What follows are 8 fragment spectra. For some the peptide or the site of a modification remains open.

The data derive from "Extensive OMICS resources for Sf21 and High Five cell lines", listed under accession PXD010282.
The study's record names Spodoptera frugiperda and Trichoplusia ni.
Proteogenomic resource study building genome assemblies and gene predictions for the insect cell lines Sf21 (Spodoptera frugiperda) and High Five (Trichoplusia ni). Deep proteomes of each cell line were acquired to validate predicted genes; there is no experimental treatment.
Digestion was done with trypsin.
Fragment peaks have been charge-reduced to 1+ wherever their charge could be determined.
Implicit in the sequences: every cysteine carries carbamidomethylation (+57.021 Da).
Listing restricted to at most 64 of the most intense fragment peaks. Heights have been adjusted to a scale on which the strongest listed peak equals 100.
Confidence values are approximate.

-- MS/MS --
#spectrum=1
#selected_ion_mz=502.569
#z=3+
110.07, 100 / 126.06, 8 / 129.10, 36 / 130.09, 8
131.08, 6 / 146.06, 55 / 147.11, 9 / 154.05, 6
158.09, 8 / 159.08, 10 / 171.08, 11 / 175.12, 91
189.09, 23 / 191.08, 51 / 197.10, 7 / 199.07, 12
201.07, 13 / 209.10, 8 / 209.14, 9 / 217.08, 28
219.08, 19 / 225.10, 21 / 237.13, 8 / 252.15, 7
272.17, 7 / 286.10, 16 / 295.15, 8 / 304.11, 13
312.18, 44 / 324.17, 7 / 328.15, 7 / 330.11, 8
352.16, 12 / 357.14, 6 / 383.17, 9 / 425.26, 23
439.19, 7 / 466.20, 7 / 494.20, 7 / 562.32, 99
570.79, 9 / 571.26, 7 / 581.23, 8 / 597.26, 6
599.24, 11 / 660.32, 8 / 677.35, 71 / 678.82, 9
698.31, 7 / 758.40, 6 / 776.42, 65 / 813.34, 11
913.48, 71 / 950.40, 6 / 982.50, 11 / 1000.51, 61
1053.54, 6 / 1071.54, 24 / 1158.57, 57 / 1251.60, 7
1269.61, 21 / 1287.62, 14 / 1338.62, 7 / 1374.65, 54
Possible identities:
* MSESASHVDHIHR (99%)
Backbone bonds with an ion: 12 of 12
Ions assigned: 110.07 [H immonium] | 562.32 [y4] | 175.12 [y1] | 677.35 [y5] | 913.48 [y7] | 776.42 [y6] | 1000.51 [y8] | 1158.57 [y10] | 1374.65 [y12] | 191.08 [a2] | 312.18 [y2] | 217.08 [internal SE] | 1071.54 [y9] | 425.26 [y3] | 189.09 [internal SE-CO] | 225.10 [internal SH] | 1269.61 [y11-H2O] | 219.08 [b2] | 286.10 [internal SES-H2O] | 1287.62 [y11] | 201.07 [b2-H2O] | 304.11 [internal SES] | 352.16 [internal HVD] | 199.07 [internal SE-H2O] | 982.50 [y8-H2O] | 159.08 [internal SA] | 383.17 [internal SASH] | 678.82 [y12-H2O(2+)] | 570.79 [y10-H2O(2+)] | 209.14 [internal HV-CO] | 660.32 [y5-NH3] | 330.11 [b3-H2O] | 295.15 [y2-NH3] | 158.09 [y1-NH3] | 237.13 [internal HV] | 197.10 [internal SH-CO] | 439.19 [internal SHVD] | 324.17 [internal SHV] | 1053.54 [y9-H2O] | 131.08 [internal SA-CO] | 758.40 [y6-H2O]

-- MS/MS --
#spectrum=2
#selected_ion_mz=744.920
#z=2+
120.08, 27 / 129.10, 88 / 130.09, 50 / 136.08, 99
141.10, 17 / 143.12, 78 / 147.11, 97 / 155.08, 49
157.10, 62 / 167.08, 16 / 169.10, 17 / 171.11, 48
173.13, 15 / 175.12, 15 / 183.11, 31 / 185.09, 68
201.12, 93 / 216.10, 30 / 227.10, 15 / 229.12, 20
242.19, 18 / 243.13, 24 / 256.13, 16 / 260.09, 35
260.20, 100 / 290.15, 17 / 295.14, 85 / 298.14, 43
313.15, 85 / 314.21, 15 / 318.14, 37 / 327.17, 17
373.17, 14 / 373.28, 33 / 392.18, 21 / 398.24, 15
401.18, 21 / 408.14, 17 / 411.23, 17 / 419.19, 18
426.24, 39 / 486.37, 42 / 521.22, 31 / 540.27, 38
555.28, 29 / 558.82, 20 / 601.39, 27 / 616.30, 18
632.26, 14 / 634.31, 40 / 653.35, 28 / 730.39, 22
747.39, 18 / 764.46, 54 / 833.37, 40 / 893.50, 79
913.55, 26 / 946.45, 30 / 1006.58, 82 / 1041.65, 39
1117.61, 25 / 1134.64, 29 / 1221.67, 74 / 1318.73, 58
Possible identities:
* VAPSQLEYDLILK (99%)
Backbone bonds with an ion: 11 of 12
Ions assigned: 260.20 [y2] | 136.08 [Y immonium] | 147.11 [y1] | 201.12 [internal DL-CO] | 129.10 [y1-H2O] | 295.14 [internal PSQ-H2O] | 313.15 [internal PSQ] | 1006.58 [y8] | 893.50 [y7] | 143.12 [a2] | 1221.67 [y10] | 185.09 [internal PS] | 157.10 [internal PS-CO] | 1318.73 [y11] | 764.46 [y6] | 130.09 [y1-NH3] | 171.11 [b2] | 486.37 [y4] | 373.28 [y3] | 521.22 [internal LEYD] | 216.10 [internal SQ] | 555.28 [internal PSQLE] | 1134.64 [y9] | 601.39 [y5] | 1117.61 [y9-NH3] | 243.13 [internal LE] | 392.18 [internal YDL] | 229.12 [internal DL] | 558.82 [y9-H2O(2+)] | 242.19 [y2-H2O] | 169.10 [internal AP] | 408.14 [internal EYD] | 141.10 [internal AP-CO] | 256.13 [internal APS] | 167.08 [internal PS-H2O]

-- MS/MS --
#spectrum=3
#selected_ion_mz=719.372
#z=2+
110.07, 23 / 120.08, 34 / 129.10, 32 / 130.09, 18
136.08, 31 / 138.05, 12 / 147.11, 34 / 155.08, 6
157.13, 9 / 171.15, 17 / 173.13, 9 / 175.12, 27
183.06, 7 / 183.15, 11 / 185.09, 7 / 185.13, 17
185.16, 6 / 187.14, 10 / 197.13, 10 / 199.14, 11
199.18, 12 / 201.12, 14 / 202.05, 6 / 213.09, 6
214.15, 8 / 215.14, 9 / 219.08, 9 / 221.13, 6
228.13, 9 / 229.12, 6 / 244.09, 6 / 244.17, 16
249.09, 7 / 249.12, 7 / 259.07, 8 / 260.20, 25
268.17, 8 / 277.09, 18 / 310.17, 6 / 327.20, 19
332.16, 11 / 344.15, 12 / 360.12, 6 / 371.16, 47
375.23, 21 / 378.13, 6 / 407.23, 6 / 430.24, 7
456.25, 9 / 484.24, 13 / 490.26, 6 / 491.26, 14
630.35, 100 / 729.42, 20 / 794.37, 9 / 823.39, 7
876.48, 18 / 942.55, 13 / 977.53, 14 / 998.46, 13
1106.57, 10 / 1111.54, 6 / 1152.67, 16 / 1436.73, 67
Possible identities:
* VVQIGFGSDQYPK (99%)
Backbone bonds with an ion: 7 of 12
Ions assigned: 147.11 [y1] | 120.08 [F immonium] | 129.10 [y1-H2O] | 136.08 [Y immonium] | 327.20 [b3] | 130.09 [y1-NH3] | 171.15 [a2] | 244.17 [y2] | 998.46 [y9] | 199.14 [b2] | 794.37 [y7] | 1111.54 [y10] | 407.23 [y3] | 310.17 [b3-NH3]

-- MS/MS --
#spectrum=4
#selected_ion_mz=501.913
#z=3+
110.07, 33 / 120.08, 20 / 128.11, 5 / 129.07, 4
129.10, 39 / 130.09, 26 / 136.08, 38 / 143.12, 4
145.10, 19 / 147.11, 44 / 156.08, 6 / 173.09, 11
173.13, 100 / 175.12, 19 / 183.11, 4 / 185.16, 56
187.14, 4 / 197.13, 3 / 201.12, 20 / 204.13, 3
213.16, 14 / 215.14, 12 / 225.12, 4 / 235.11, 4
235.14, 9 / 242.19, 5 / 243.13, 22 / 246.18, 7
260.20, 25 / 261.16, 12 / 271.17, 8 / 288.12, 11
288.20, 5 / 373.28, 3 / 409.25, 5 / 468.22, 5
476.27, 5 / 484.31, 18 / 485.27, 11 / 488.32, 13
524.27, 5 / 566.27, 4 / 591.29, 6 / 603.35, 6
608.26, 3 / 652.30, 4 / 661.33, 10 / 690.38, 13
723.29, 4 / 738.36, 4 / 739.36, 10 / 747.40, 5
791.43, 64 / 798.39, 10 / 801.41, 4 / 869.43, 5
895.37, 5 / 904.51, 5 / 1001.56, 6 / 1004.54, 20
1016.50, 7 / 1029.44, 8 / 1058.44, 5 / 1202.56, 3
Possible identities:
* SLTADFAHHDYVK (99%)
Backbone bonds with an ion: 11 of 12 | Species: Spodoptera frugiperda
Ions assigned: 173.13 [a2] | 147.11 [y1] | 129.10 [y1-H2O] | 136.08 [Y immonium] | 110.07 [H immonium] | 130.09 [y1-NH3] | 201.12 [b2] | 120.08 [F immonium] | 288.12 [internal TAD] | 798.39 [y6] | 661.33 [y5] | 246.18 [y2] | 1016.50 [y8] | 409.25 [y3] | 869.43 [y7] | 524.27 [y4] | 183.11 [b2-H2O] | 566.27 [y9(2+)] | 1202.56 [y10]

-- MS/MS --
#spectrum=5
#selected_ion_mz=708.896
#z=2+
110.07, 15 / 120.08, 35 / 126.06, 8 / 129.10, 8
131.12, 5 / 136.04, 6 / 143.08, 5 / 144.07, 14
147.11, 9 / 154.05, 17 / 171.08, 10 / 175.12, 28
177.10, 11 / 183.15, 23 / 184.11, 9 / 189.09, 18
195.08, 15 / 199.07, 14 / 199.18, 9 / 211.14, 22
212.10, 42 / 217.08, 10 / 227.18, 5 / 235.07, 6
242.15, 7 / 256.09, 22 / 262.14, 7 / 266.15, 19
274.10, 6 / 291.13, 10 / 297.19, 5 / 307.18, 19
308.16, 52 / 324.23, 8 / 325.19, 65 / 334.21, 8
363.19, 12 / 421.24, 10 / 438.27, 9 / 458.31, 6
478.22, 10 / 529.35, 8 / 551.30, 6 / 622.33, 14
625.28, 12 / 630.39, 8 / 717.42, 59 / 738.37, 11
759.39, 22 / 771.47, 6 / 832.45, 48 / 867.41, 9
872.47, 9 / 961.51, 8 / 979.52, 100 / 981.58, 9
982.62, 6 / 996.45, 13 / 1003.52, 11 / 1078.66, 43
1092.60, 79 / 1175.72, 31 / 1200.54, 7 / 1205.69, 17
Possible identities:
* NPLLFDSTAGLLR (99%)
Backbone bonds with an ion: 9 of 12
Ions assigned: 979.52 [y9] | 1092.60 [y10] | 325.19 [b3] | 717.42 [y7] | 308.16 [b3-NH3] | 832.45 [y8] | 212.10 [b2] | 120.08 [F immonium] | 175.12 [y1] | 183.15 [internal PL-CO] | 211.14 [internal PL] | 307.18 [b3-H2O] | 189.09 [internal ST] | 1205.69 [y11] | 195.08 [b2-NH3] | 421.24 [b4-NH3] | 171.08 [internal ST-H2O] | 438.27 [b4] | 184.11 [a2] | 199.18 [internal LL-CO] | 529.35 [y5] | 630.39 [y6] | 324.23 [internal PLL] | 961.51 [y9-H2O] | 242.15 [internal AGL] | 458.31 [y4] | 227.18 [internal LL] | 297.19 [a3]

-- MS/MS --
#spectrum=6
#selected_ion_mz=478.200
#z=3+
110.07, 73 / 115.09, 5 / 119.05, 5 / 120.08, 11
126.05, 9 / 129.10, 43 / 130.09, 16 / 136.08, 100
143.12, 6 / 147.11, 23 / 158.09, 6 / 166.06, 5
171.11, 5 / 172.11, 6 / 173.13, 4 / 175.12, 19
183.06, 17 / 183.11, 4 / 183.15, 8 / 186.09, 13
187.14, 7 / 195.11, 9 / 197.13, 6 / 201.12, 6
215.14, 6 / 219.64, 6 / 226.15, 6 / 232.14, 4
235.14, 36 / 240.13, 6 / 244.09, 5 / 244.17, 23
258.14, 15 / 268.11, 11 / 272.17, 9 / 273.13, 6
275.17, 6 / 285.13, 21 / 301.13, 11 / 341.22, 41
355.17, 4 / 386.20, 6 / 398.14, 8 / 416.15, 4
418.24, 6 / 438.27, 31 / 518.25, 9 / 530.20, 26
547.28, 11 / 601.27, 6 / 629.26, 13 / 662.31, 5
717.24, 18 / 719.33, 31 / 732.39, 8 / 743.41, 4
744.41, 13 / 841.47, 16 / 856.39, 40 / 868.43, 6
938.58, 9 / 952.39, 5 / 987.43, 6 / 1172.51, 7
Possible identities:
* FHDDSDMM[+15.9949]PPPK (50%)
* FHDDSDM[+15.9949]MPPPK (45%)
The fragments leave the site open.
Ions assigned (top candidate): 110.07 [H immonium] | 129.10 [y1-H2O] | 341.22 [y3] | 438.27 [y4] | 244.17 [y2] | 147.11 [y1] | 285.13 [b2] | 717.24 [b6] | 130.09 [y1-NH3] | 120.08 [F immonium] | 219.64 [y4(2+)] | 226.15 [y2-H2O] | 171.11 [y3(2+)]

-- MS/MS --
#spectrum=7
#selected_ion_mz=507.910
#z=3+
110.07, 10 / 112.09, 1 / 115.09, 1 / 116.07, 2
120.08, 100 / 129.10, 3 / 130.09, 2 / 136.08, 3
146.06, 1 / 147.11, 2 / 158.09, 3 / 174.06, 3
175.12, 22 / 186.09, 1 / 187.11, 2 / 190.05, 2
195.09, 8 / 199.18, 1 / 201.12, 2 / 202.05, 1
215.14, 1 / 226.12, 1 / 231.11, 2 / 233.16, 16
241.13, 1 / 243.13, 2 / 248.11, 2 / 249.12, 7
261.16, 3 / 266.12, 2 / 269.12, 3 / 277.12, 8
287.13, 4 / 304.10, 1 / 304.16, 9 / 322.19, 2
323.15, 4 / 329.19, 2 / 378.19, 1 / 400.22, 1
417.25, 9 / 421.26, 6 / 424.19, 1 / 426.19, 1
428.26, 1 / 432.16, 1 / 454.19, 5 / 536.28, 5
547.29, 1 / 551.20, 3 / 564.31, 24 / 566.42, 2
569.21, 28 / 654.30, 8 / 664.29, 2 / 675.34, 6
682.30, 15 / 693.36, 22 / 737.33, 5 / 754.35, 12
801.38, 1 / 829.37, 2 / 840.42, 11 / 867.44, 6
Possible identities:
* HGAGMDLFEFIER (99%)
Backbone bonds with an ion: 11 of 12
Ions assigned: 120.08 [F immonium] | 569.21 [b6] | 564.31 [y4] | 693.36 [y5] | 175.12 [y1] | 233.16 [internal LF-CO] | 682.30 [b7] | 840.42 [y6] | 110.07 [H immonium] | 417.25 [y3] | 304.16 [y2] | 277.12 [internal FE] | 654.30 [a7] | 195.09 [b2] | 249.12 [internal FE-CO] | 675.34 [y5-H2O] | 454.19 [b5] | 323.15 [b4] | 287.13 [y2-NH3] | 261.16 [internal LF] | 158.09 [y1-NH3] | 551.20 [b6-H2O] | 664.29 [b7-H2O] | 248.11 [b3-H2O] | 266.12 [b3] | 829.37 [b8] | 243.13 [internal IE] | 400.22 [y3-NH3] | 304.10 [internal GMD] | 215.14 [internal IE-CO] | 426.19 [a5] | 424.19 [internal FEF] | 112.09 [R-NH3 immonium]

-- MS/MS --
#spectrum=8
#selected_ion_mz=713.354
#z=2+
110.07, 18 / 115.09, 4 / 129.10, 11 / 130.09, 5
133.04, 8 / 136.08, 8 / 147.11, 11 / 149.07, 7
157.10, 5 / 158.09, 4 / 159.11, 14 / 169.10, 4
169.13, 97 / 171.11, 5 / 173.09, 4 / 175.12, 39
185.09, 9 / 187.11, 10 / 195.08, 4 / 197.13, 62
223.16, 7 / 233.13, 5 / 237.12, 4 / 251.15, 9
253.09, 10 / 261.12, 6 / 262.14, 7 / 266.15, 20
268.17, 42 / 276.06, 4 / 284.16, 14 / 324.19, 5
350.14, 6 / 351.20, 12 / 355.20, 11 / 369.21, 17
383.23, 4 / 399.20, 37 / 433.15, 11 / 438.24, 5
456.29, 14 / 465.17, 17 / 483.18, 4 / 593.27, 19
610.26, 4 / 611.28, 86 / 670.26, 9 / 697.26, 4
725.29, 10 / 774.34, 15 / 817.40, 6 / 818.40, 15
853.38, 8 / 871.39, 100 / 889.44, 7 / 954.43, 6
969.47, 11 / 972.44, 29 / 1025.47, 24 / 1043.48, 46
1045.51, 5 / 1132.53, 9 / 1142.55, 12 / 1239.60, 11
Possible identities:
* VSPVATPYPDHDK (99%)
Backbone bonds with an ion: 10 of 12
Ions assigned: 871.39 [y7] | 169.13 [internal PV-CO] | 611.28 [y5] | 197.13 [internal PV] | 1043.48 [y9] | 268.17 [internal PVA] | 399.20 [y3] | 972.44 [y8] | 1025.47 [y9-H2O] | 266.15 [b3-H2O] | 593.27 [y5-H2O] | 110.07 [H immonium] | 465.17 [internal PDHD] | 369.21 [internal PVAT] | 774.34 [y6] | 159.11 [a2] | 284.16 [b3] | 1142.55 [y10] | 355.20 [internal SPVA] | 1239.60 [y11] | 147.11 [y1] | 129.10 [y1-H2O] | 187.11 [b2] | 725.29 [internal PYPDHD] | 253.09 [internal DH] | 185.09 [internal SP] | 136.08 [Y immonium] | 853.38 [y7-H2O] | 262.14 [y2] | 261.12 [internal PY] | 350.14 [internal PDH] | 954.43 [y8-H2O] | 157.10 [internal SP-CO] | 233.13 [internal PY-CO] | 130.09 [y1-NH3] | 171.11 [internal VA] | 610.26 [internal PYPDH] | 383.23 [b4] | 169.10 [b2-H2O] | 173.09 [internal AT]